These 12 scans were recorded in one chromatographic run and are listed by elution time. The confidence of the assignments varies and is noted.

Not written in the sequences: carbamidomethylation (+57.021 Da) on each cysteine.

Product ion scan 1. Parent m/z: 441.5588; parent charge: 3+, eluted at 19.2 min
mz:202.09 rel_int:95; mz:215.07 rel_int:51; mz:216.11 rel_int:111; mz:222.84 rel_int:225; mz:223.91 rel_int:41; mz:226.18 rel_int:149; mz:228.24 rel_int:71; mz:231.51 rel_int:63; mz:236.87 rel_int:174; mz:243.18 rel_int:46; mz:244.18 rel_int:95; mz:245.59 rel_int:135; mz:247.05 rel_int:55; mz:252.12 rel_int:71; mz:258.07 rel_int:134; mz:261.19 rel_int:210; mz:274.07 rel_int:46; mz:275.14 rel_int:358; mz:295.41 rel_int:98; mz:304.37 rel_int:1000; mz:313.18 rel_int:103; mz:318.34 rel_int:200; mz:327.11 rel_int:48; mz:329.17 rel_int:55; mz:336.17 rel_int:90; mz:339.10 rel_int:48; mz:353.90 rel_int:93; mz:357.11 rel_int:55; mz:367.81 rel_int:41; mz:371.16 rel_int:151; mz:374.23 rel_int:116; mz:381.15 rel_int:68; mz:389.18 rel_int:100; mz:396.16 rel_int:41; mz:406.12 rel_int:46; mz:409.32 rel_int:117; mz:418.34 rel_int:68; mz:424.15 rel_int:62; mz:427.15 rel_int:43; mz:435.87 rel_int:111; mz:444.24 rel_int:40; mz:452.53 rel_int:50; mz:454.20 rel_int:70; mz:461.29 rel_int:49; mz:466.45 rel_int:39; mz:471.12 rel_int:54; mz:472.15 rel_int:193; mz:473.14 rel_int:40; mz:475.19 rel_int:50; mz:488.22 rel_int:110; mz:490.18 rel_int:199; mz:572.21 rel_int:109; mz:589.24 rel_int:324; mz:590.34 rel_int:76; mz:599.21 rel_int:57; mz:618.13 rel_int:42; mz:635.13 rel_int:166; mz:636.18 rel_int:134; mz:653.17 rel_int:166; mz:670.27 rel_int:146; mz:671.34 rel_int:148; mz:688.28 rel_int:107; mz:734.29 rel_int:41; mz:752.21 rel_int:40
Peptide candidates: unidentified

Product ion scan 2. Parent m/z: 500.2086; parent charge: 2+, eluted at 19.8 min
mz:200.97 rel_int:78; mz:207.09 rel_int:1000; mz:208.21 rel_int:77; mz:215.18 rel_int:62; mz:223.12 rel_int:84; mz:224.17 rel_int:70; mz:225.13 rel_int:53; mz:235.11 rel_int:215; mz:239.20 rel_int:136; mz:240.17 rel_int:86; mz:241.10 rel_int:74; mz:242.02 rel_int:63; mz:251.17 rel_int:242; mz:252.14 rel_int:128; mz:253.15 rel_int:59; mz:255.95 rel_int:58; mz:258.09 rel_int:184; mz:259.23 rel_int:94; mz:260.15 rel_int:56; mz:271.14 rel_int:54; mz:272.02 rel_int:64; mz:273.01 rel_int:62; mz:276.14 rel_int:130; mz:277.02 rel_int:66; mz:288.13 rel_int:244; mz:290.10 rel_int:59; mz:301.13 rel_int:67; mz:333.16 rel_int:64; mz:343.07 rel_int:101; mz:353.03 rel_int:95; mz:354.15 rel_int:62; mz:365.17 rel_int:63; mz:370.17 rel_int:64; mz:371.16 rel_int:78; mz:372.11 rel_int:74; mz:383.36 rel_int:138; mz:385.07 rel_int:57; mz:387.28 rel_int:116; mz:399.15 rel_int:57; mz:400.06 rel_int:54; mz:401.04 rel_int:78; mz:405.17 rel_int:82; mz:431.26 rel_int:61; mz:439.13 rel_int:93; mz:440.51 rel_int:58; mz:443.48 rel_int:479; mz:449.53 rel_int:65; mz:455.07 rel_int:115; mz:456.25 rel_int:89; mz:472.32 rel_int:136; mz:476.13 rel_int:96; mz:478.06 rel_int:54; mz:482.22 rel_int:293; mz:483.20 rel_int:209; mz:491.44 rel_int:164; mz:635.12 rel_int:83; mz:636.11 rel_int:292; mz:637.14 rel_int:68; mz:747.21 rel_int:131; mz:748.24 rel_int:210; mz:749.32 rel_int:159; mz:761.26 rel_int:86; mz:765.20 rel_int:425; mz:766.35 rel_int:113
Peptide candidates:
#1 SFECAEEK: high
What each peak is: 207.09 a2, 235.11 b2, 258.09 y2-H2O, 276.14 y2, 383.36 y6 2+, 405.17 y3, 476.13 y4, 491.44 prec-H2O 2+, 636.11 y5, 637.14 y5 isotope, 747.21 y6-H2O, 748.24 y6-NH3, 765.20 y6, 766.35 y6 isotope

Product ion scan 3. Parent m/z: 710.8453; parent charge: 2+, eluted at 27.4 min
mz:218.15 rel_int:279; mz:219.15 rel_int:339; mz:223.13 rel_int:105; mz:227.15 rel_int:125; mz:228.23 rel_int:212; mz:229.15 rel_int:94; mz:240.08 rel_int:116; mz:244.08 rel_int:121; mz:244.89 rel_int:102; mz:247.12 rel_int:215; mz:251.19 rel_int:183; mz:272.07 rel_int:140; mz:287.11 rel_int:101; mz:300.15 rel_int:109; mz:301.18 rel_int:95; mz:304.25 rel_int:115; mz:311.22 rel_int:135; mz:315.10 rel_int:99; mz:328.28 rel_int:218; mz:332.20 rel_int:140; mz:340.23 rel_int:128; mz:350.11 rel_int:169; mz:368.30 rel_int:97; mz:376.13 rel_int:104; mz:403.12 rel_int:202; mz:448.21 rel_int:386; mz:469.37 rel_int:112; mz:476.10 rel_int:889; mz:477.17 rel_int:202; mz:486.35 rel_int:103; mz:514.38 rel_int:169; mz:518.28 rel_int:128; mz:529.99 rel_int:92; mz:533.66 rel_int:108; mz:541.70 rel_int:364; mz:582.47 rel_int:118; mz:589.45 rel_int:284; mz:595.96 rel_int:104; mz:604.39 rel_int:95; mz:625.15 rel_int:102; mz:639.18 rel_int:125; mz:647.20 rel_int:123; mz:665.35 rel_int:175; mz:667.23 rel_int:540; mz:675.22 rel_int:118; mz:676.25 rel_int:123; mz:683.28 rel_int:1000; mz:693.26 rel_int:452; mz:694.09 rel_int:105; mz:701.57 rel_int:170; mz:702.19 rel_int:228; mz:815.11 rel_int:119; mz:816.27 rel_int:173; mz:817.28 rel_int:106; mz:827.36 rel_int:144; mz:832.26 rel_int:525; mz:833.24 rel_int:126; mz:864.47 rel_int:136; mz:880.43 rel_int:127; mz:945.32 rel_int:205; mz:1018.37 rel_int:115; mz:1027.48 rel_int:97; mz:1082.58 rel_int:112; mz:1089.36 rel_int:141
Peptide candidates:
#1 AD(-18.01)GIHIGQEDANAK: fairly high
What each peak is: 218.15 y2, 315.10 y3-NH3, 332.20 y3, 403.12 y4, 448.21 a5, 476.10 b5, 477.17 b5 isotope, 518.28 y5, 541.70 y10 2+, 647.20 y6, 675.22 y13 2+, 832.26 y8, 833.24 y8 isotope, 945.32 y9, 1018.37 b10, 1089.36 b11

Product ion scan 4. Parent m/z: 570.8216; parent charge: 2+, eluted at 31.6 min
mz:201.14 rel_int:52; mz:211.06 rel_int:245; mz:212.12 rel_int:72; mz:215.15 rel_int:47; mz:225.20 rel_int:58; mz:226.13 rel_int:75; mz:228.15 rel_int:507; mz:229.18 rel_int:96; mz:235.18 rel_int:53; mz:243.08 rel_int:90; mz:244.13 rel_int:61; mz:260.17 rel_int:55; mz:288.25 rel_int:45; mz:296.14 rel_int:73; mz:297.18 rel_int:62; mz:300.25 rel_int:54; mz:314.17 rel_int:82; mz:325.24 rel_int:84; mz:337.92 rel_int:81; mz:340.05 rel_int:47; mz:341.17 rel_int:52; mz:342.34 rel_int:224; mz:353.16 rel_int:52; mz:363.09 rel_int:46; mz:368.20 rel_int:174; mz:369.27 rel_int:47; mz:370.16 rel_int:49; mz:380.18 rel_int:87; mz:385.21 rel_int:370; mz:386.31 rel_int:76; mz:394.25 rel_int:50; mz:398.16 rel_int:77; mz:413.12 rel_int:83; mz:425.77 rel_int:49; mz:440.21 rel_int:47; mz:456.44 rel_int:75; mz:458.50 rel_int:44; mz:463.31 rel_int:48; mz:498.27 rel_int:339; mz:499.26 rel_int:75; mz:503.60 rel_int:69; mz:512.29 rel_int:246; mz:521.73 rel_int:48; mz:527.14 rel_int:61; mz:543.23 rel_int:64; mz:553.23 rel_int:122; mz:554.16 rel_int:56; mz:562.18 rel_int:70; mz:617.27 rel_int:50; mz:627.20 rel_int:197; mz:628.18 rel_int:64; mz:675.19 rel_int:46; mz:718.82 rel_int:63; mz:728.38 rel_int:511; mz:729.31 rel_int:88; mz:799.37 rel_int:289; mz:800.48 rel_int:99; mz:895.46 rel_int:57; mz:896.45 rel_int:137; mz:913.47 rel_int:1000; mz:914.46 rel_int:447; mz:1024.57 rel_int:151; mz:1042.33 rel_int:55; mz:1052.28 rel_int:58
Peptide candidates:
#1 VQNATELPLR: high
What each peak is: 211.06 b2-NH3, 228.15 b2, 288.25 y2, 314.17 a3, 325.24 b3-NH3, 368.20 y3-NH3, 369.27 y3-NH3 isotope, 385.21 y3, 386.31 y3 isotope, 413.12 b4, 498.27 y4, 499.26 y4 isotope, 512.29 y9-H2O 2+, 627.20 y5, 628.18 y5 isotope, 728.38 y6, 729.31 y6 isotope, 799.37 y7, 800.48 y7 isotope, 895.46 y8-H2O, 896.45 y8-NH3, 913.47 y8, 914.46 y8 isotope, 1024.57 y9-NH3

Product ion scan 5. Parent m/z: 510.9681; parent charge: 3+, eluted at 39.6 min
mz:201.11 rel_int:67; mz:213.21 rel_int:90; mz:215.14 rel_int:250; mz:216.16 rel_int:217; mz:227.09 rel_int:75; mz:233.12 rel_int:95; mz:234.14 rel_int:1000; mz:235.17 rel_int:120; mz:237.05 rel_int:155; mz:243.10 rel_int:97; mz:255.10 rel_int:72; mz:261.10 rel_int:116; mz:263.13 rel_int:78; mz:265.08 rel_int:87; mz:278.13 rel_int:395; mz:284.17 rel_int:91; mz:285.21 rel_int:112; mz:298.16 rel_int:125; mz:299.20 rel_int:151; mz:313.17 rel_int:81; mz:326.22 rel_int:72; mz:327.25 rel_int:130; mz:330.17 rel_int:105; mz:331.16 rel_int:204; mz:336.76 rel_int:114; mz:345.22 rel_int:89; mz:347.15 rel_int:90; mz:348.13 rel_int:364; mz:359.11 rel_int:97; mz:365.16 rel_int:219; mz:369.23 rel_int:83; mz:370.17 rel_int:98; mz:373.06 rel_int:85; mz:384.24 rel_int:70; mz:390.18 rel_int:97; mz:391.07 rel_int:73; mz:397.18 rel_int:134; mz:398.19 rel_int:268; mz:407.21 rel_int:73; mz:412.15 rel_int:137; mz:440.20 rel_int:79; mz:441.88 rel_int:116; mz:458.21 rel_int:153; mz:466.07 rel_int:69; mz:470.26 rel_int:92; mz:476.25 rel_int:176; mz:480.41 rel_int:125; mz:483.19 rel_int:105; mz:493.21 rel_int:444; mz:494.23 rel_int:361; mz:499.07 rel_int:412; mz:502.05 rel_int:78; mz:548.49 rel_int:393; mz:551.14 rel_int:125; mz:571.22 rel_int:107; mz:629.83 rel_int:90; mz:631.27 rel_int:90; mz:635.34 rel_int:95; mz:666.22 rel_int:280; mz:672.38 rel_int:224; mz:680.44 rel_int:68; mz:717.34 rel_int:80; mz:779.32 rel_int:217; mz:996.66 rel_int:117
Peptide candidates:
#1 GNTYVGGPITLIK(+70.04)K: medium
#2 GNTYVGGPITLIKK(+70.04): very low
What each peak is, taking the likeliest candidate: 255.10 b3-H2O, 336.76 y5 2+, 345.22 y2, 440.20 y3-H2O, 441.88 y7 2+, 458.21 y3, 470.26 y8 2+, 499.07 y9 2+, 548.49 y10 2+, 571.22 y4, 629.83 y11 2+, 672.38 y5, 680.44 y12 2+, 996.66 y9

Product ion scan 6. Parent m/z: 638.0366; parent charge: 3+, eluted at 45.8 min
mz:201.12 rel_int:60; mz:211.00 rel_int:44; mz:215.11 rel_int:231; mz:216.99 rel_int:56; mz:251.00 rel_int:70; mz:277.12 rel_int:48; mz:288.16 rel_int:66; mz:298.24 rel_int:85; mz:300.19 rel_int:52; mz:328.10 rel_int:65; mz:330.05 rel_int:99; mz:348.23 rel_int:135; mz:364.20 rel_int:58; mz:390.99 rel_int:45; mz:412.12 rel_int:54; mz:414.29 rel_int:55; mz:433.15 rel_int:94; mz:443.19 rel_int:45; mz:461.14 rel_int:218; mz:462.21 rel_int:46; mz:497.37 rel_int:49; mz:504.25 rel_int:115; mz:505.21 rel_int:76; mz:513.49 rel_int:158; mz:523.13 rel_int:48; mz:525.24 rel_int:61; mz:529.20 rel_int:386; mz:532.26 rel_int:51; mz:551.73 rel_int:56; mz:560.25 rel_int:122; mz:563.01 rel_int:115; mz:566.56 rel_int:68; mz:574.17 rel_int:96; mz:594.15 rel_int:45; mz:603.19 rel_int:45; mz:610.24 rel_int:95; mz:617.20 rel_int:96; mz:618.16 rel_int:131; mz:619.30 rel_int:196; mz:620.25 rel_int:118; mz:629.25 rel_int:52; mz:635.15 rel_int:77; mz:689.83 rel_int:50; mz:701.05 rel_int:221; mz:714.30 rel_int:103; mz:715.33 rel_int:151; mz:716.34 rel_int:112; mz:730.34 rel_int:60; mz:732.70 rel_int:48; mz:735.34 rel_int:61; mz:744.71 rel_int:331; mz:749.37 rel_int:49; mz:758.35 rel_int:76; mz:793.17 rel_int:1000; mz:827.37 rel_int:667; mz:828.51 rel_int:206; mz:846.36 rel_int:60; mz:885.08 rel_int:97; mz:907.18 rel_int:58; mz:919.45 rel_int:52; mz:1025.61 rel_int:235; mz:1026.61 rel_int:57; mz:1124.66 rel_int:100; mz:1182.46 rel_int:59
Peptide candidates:
#1 VDIPSYLVK(+70.04)PGQTIGVR: fairly high
What each peak is: 215.11 b2, 300.19 a3, 328.10 b3, 414.29 y8 2+, 504.25 y9-H2O 2+, 513.49 y9 2+, 529.20 y14 3+, 563.01 y10 2+, 619.30 y11 2+, 701.05 y12 2+, 730.34 y7, 744.71 y13 2+, 793.17 y14 2+, 827.37 y8, 828.51 y8 isotope, 907.18 y16 2+, 1025.61 y9, 1026.61 y9 isotope, 1124.66 y10

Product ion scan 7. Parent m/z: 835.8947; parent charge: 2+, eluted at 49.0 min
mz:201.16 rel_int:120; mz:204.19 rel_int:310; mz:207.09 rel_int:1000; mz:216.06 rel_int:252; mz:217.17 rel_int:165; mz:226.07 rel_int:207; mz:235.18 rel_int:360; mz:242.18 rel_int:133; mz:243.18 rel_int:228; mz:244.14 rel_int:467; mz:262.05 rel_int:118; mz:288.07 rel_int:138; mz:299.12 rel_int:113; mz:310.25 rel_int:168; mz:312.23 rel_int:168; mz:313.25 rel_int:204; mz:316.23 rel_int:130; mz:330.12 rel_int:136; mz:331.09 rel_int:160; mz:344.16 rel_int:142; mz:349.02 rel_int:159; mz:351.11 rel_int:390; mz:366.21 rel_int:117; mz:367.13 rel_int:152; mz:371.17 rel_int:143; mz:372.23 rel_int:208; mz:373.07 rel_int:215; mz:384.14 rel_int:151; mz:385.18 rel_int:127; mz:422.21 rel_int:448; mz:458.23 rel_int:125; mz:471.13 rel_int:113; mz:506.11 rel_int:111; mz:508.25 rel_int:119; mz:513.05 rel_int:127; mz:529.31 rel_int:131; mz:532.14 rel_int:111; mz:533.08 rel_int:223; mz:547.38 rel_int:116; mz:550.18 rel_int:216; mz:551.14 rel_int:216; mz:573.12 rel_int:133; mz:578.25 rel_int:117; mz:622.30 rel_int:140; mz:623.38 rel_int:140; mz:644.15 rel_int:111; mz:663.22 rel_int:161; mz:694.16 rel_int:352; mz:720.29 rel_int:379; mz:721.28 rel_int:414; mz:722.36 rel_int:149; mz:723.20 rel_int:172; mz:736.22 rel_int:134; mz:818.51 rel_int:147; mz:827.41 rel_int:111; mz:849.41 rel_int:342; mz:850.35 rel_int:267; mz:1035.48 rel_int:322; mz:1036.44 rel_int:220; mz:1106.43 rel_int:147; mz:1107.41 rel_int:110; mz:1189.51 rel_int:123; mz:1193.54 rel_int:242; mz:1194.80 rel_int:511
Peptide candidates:
#1 SFNQ(+0.98)SAWEGIQAFGK: fairly high
What each peak is: 204.19 y2, 207.09 a2, 235.18 b2, 331.09 b3-H2O, 349.02 b3, 351.11 y3, 422.21 y4, 550.18 y5, 663.22 y6, 720.29 y7, 849.41 y8, 1035.48 y9, 1036.44 y9 isotope, 1106.43 y10, 1107.41 y10 isotope, 1193.54 y11

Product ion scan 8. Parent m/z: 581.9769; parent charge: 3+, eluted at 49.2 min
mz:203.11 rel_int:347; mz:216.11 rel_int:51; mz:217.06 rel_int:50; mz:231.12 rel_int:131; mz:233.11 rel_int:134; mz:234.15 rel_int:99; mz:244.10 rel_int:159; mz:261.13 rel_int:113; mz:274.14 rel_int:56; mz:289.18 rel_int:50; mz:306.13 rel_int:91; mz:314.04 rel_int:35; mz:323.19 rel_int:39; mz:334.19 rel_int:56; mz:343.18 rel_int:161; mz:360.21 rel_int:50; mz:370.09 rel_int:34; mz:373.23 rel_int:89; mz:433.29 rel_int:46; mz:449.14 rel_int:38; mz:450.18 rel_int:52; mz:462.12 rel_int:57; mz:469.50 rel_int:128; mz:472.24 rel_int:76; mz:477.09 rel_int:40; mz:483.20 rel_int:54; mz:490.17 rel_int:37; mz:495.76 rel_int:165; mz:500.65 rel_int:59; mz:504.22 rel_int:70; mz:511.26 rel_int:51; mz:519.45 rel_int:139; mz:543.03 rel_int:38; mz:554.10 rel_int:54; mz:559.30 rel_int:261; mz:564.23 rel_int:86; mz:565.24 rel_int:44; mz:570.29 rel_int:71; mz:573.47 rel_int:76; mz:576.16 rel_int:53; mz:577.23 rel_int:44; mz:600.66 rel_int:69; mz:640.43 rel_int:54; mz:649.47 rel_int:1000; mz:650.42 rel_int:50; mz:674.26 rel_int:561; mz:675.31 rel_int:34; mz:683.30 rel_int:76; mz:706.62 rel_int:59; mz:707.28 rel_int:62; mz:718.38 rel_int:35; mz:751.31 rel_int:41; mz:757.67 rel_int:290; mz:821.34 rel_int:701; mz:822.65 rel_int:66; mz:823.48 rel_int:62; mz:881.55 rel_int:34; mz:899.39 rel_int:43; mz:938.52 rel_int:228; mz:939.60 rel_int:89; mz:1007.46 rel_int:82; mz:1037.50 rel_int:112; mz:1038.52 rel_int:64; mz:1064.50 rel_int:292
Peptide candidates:
#1 VMTDPYVGK(+70.04)LTFFR: low
What each peak is: 203.11 a2, 231.12 b2, 469.50 y3 or y7 2+, 519.45 y8 2+, 570.29 y4, 649.47 y10 2+, 683.30 y5, 707.28 b6, 757.67 y12 2+, 881.55 y6, 938.52 y7, 939.60 y7 isotope, 1037.50 y8, 1038.52 y8 isotope

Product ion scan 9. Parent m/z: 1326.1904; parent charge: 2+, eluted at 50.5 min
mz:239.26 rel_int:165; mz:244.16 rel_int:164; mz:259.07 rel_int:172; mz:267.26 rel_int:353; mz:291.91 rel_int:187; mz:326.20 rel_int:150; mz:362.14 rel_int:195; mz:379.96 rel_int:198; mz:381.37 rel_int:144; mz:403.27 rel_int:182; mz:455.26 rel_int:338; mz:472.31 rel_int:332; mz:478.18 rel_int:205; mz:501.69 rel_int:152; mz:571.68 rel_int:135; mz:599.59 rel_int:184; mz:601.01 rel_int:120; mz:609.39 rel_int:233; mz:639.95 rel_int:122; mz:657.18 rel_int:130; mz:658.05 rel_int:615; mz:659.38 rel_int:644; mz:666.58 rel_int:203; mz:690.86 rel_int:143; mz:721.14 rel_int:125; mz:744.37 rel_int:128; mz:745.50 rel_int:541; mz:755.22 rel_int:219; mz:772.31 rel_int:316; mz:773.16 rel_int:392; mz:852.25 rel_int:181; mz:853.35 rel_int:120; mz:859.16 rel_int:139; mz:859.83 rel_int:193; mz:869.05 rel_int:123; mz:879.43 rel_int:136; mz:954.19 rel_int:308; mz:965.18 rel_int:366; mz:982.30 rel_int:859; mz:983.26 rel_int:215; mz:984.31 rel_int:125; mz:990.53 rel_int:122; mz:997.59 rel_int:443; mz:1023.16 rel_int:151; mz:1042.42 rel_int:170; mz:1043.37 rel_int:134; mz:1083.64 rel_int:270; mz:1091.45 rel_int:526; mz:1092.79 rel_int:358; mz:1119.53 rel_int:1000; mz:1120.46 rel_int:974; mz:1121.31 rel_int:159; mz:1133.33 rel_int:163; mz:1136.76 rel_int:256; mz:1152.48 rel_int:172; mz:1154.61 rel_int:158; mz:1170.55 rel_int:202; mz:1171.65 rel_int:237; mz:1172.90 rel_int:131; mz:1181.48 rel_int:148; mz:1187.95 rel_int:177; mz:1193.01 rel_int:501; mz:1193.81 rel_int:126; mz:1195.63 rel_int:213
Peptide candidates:
#1 HELYDN(+0.98)PLHPYTQALLSSVPVTR: low
#2 HELYDNPLHPYTQALLSSVPVTR picked at isotope +1: very low
What each peak is, taking the likeliest candidate: 259.07 y2-NH3, 267.26 b2, 362.14 b3-H2O, 379.96 b3, 472.31 y4, 658.05 b5 or y6, 745.50 y7, 755.22 b6-H2O, 773.16 b6, 852.25 b7-H2O, 997.59 y18 2+ or b17 2+, 1042.42 y10, 1043.37 y10 isotope, 1136.76 y20 2+, 1170.55 y11, 1193.01 y21 2+

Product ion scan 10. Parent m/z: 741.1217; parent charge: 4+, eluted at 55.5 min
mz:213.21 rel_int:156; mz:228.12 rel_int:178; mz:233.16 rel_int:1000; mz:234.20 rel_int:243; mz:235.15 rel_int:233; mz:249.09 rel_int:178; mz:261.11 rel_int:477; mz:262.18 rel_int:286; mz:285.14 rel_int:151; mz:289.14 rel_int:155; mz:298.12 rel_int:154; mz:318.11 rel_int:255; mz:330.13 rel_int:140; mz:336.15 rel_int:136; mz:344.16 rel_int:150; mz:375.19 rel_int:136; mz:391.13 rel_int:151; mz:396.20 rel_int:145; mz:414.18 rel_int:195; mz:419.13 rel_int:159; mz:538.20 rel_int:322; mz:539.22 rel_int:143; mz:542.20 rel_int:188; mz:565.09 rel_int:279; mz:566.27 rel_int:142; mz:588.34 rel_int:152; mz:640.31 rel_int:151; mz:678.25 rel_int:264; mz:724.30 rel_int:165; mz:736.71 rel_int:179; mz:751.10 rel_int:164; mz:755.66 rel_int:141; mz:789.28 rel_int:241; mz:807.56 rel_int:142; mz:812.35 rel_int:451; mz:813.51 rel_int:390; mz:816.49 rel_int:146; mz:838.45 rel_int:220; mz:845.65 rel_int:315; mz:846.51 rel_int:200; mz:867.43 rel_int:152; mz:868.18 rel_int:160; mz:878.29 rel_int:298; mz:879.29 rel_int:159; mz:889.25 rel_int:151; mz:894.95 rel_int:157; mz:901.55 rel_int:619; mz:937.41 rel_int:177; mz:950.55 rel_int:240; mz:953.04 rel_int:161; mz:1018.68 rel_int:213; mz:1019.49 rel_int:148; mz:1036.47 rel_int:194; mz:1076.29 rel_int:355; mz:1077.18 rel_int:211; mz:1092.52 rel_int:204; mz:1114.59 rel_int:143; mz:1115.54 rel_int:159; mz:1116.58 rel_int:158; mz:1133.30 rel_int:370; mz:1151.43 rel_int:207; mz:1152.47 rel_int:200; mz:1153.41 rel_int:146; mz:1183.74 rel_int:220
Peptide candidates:
#1 IFTSFTLDMSKPEAIKDSAAELFENR picked at isotope +1: low
What each peak is: 233.16 a2, 261.11 b2, 289.14 y2, 565.09 y4, 640.31 y11 2+, 678.25 y5, 789.28 y6-H2O or y21 3+, 845.65 y15 2+, 878.29 y7, 879.29 y7 isotope, 953.04 y17 2+, 1018.68 y18 2+, 1036.47 y9, 1076.29 y19 2+, 1151.43 y10

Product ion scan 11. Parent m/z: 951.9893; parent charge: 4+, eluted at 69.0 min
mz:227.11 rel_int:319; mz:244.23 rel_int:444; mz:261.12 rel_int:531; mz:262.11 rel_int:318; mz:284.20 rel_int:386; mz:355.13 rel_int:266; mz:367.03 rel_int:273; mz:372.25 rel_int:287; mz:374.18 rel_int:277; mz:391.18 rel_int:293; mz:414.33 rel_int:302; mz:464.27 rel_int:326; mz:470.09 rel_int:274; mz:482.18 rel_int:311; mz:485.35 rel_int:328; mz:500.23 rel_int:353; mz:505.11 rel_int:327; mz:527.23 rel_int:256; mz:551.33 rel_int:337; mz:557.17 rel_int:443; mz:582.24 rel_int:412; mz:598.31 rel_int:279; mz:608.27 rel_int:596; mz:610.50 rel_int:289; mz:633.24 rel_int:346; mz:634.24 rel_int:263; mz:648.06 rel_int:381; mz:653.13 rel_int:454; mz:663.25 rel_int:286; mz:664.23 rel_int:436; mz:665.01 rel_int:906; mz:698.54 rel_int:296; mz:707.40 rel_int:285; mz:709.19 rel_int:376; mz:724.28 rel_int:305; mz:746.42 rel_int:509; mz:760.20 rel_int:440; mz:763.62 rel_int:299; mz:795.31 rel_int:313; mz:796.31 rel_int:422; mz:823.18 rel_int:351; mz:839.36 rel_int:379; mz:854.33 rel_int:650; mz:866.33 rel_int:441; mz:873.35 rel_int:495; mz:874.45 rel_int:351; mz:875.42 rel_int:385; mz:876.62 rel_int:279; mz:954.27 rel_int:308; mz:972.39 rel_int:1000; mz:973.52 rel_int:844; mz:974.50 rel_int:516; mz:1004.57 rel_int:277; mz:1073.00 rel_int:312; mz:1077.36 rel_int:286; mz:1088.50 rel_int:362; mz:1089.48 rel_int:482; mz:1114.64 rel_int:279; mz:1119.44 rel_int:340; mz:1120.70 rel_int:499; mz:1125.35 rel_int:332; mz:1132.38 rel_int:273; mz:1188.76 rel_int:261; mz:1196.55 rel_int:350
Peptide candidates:
#1 VSLSILDQSPVSEGSNAETALQQTVALAQAAEDLGYK picked at isotope +1: low
What each peak is: 367.03 y3, 500.23 b5, 724.28 y6, 795.31 y7, 866.33 y8, 1196.55 y23 2+

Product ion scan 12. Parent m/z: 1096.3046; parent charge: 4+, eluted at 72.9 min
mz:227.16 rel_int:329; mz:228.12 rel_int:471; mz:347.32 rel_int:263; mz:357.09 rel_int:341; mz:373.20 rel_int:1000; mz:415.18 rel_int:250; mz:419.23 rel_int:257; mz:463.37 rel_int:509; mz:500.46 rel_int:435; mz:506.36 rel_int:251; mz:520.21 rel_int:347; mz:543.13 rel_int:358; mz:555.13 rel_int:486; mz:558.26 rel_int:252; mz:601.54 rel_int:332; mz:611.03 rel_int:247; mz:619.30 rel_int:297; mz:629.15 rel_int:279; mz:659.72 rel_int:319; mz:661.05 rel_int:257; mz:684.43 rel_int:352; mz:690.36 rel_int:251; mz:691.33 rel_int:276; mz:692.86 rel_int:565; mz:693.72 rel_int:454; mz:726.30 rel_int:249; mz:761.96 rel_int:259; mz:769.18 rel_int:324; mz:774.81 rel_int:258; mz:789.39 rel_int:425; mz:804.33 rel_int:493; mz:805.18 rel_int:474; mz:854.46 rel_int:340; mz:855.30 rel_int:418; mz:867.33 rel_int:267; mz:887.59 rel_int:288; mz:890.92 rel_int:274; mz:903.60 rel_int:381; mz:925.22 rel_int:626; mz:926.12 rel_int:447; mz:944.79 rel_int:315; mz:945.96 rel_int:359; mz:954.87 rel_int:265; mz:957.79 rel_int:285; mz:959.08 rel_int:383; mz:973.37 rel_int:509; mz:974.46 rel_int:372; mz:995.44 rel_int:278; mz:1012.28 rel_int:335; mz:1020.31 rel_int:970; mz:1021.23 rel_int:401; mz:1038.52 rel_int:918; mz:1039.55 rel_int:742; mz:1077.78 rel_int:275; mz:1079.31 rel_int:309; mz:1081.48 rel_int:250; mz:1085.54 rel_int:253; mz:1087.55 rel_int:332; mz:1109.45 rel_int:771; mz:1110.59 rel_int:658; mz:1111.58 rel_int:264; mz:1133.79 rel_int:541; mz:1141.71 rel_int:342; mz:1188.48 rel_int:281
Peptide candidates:
#1 ETIREPQALAQM(+15.99)IENFDINIMQATPTLWHALVTSEPEK picked at isotope +1: medium
#2 ETIREPQALAQMIENFDINIM(+15.99)QATPTLWHALVTSEPEK picked at isotope +1: very low
What each peak is, taking the likeliest candidate: 373.20 y3, 463.37 b8 2+, 500.46 b4, 619.30 b11 2+, 629.15 b5, 690.36 y6, 692.86 b12 2+, 726.30 b6, 789.39 y7, 854.46 b7, 954.87 y17 2+, 973.37 y9, 974.46 y9 isotope, 1038.52 b9, 1039.55 b9 isotope, 1081.48 a10, 1109.45 b10, 1133.79 y20 2+

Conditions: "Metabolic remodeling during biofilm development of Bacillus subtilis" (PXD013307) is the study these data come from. The sample comes from Bacillus subtilis subsp. subtilis NCIB 3610 = ATCC 6051 = DSM 10. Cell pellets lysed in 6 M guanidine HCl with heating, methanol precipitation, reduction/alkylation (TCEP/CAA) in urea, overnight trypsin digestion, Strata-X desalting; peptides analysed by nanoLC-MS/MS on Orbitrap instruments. The proteins had been digested by trypsin. Fragmented using HCD. Expect fragment mass errors of up to 0.5 m/z.